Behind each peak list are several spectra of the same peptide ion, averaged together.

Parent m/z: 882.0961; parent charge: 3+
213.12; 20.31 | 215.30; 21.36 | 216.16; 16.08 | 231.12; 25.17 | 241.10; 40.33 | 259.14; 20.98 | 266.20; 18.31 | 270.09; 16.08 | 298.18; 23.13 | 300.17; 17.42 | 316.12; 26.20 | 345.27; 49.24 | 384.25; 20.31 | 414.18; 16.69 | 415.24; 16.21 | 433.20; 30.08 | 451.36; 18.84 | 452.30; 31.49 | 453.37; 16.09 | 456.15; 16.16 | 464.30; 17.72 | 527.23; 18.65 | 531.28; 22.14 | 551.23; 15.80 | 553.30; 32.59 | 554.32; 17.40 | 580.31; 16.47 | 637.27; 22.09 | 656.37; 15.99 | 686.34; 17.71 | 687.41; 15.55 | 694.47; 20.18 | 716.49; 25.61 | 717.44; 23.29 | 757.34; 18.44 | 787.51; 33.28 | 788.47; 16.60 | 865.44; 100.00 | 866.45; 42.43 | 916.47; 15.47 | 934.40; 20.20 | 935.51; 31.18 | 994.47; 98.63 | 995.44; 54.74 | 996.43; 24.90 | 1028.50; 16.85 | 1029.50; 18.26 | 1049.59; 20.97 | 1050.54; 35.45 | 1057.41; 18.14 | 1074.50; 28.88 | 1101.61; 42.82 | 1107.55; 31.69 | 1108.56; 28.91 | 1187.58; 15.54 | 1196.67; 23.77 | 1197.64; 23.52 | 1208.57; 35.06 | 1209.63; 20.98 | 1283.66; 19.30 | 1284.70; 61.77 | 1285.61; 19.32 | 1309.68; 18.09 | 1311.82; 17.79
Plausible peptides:
1) LAAQQGSTSTELFTTIEGN(deam)YADAVR - secure, 99%
Formula: C113H178N30O43; Theoretical neutral mass: 2643.2664 Da; Explained intensity: 21%; Bonds covered: 11 of 24
Fragment assignments: 345.27 = y3+, 866.45 = y8+, 1108.56 = y10+, 1074.50 = b11+, 531.28 = y5+, 1209.63 = y11+, 384.25 = b4+, 694.47 = y6+, 757.34 = b8+, 266.20 = y5++, 1029.50 = y19-H2O++, 1057.41 = b20++ or b11-NH3+, 656.37 = b7+, 551.23 = b6-H2O+, 1187.58 = b12+

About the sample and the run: In terms of species, the sample is from Escherichia coli. Fragmentation mode: HCD. Fragment m/z values are accurate only to about 0.5.